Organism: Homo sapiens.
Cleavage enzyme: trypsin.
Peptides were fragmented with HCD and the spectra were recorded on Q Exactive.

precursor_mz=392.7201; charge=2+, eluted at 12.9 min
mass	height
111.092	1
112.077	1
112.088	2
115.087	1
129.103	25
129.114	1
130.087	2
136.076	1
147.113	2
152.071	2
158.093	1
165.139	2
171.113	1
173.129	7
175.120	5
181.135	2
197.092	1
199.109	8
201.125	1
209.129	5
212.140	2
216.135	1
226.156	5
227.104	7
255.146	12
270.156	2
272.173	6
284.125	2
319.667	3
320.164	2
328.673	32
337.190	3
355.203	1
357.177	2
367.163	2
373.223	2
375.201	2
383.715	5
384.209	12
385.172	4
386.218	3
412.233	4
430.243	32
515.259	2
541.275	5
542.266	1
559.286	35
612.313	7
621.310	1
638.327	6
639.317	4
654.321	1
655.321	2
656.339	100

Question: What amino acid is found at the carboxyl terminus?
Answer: Residue: arginine (R).

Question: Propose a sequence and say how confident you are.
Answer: KPEGTPR (very strong)

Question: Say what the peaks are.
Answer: y(1)+ (175.120); y(2)+ (272.173); y(3)+ (373.223); y(4)+ (430.243); y(5)+ (559.286); y(6)+ (656.339); y(6)++ (328.673); b(2)+ (226.156); b(3)+ (355.203); y(1)-NH3+ (158.093); y(2)-NH3+ (255.146); y(4)-H2O+ (412.233); y(5)-H2O+ (541.275); y(6)-H2O+ (638.327); y(6)-NH3+ (639.317); y(6)-H2O++ (319.667); y(6)-NH3++ (320.164); b(2)-NH3+ (209.129); b(3)-H2O+ (337.190); parent-H2O++ (383.715); parent-NH3++ (384.209); int TP-CO (171.113); int TP (199.109); int PE (227.104); int PEG (284.125); int PEGT (385.172); imm. R-NH3 (112.088); imm. R (129.114)

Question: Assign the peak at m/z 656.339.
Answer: m/z 656.339: y(6)+, the last 6 residues (PEGTPR), charge 1+.